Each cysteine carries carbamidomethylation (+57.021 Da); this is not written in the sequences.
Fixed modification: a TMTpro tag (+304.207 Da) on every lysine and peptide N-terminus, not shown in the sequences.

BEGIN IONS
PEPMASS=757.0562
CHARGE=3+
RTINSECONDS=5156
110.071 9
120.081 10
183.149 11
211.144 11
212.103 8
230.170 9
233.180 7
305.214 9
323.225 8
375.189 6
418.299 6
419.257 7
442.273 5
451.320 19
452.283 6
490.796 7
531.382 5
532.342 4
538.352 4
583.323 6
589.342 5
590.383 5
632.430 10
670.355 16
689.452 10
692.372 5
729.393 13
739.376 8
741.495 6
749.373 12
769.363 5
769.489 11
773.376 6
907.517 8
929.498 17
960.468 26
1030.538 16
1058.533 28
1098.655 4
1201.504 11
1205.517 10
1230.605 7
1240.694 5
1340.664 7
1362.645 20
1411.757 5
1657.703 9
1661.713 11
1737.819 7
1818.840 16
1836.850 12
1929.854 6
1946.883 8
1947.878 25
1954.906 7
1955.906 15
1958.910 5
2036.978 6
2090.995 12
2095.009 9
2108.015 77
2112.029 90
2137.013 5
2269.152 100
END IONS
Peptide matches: {"NICFTVWDVGGQDK plus a sodium ion in place of a proton (+21.982 Da), site not determined": "about even"}
Observed mass: 2268.147 Da
What each peak is:
ion	m/z
y1	451.320
y6	907.517
y8	1230.605
y12	1737.819
b1	419.257
b2	532.342
b3	692.372
b8	1362.645
b13	1818.840
p	2269.152
imm(F)	120.081
whole tag	305.214

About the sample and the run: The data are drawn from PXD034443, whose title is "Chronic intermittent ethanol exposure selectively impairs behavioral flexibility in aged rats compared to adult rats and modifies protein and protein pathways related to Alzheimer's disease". Taxonomy: Rattus norvegicus. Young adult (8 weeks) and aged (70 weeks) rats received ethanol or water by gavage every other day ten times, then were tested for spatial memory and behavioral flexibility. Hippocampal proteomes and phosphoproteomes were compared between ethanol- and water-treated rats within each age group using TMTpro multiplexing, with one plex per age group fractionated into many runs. The sample: material: hippocampus; time: aged (70 weeks old at start); tmt mix: ethanol gavage and water gavage rats; fraction: 10. The digest was prepared with trypsin. MS/MS acquired on Q Exactive HF.